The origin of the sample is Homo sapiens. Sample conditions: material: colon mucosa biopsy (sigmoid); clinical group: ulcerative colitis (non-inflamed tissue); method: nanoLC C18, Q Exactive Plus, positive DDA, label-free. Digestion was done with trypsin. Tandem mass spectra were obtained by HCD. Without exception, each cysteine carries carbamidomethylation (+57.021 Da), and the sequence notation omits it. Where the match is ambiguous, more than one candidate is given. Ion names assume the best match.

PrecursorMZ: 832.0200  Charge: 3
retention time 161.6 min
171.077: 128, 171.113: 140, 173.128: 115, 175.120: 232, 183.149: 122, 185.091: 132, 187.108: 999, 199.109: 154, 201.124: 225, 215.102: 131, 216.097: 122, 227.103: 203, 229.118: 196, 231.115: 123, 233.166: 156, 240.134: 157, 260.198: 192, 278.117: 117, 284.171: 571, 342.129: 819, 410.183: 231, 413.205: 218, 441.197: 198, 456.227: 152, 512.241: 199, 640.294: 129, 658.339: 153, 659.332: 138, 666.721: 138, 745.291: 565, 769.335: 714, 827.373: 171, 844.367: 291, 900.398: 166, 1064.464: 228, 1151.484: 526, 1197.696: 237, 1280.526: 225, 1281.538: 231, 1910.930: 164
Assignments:
- 284.171: y(2)+
- 456.227: y(4)+
- 745.291: y(6)+
- 844.367: y(7)+
- 1064.464: y(9)+
- 1151.484: y(10)+
- 1280.526: y(11)+
- 215.102: b(2)+
- 441.197: b(4)+
- 187.108: a(2)+
- 413.205: a(4)+
- 342.129: internal-PED
- 1281.538: y(11)+ M+1
Match: DVPEDVAQ[Deamidated]EMVESGYVCEGDHK
Confidence: likely
Other possibilities: DVPEDVAQEMVESGYVCEGDHK as its M+1 isotope - long shot
The extra dalton could be deamidation or an isotope peak.
Protein's organism: Homo sapiens